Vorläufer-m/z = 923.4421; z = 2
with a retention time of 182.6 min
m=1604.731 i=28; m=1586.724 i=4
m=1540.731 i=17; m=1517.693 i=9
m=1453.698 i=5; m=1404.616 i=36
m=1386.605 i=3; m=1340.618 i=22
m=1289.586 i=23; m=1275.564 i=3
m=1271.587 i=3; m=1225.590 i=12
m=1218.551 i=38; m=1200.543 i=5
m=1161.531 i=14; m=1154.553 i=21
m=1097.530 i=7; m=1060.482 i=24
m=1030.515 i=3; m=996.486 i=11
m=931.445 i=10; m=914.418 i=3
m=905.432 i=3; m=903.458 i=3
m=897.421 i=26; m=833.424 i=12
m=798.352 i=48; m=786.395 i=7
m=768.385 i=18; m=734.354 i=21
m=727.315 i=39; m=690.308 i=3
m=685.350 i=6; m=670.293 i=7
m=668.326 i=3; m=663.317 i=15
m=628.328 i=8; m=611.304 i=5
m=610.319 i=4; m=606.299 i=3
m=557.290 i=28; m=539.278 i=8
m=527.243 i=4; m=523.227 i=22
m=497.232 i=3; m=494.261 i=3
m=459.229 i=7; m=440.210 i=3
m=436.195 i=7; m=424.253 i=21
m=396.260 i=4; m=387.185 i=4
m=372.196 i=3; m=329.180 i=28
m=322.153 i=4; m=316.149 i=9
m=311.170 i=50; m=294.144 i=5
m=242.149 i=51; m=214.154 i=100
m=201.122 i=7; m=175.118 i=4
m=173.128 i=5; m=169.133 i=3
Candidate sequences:
  [+57.0215]-ALSIDAGTYVAGFSNM[+15.9949]R: 0.35
Measured neutral mass: 1844.870 Da
Fragment annotation: {"214.15": "a2+", "242.15": "b2+", "311.17": "b3-H2O+", "798.35": "y7+", "727.32": "y6+", "1218.55": "y11+", "1404.62": "y13+", "1604.73": "y15+", "329.18": "b3+", "557.29": "b5+", "897.42": "y8+", "1060.48": "y9+", "1289.59": "y12+", "1340.62": "y13-CH4SO+", "523.23": "y4+", "1154.55": "y11-CH4SO+", "734.35": "y7-CH4SO+", "424.25": "b4-H2O+", "768.39": "b8-H2O+", "1540.73": "y15-CH4SO+", "663.32": "y6-CH4SO+", "1161.53": "y10+", "833.42": "y8-CH4SO+", "1225.59": "y12-CH4SO+", "996.49": "y9-CH4SO+", "931.45": "b9-H2O+", "1517.69": "y14+", "316.15": "int(SID)", "628.33": "b6+", "539.28": "b5-H2O+", "786.40": "b8+", "201.12": "int(LS)", "1097.53": "y10-CH4SO+", "670.29": "y5+", "436.20": "y3+", "459.23": "y4-CH4SO+", "685.35": "b7+", "173.13": "int(LS-CO)", "1453.70": "y14-CH4SO+", "1200.54": "y11-H2O+", "610.32": "b6-H2O+", "175.12": "y1+", "387.19": "int(SIDA)", "322.15": "y2+", "1586.72": "y15-H2O+", "1386.61": "y13-H2O+", "440.21": "y8-H2O++", "1030.52": "b10-H2O+", "372.20": "y3-CH4SO+", "606.30": "y5-CH4SO+", "1271.59": "y12-H2O+"}

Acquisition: The sample: organism: Synechococcus; treatment: cyanophage infection. Peptides were generated by digestion with trypsin. Fragment spectra were generated by HCD and measured on Q Exactive.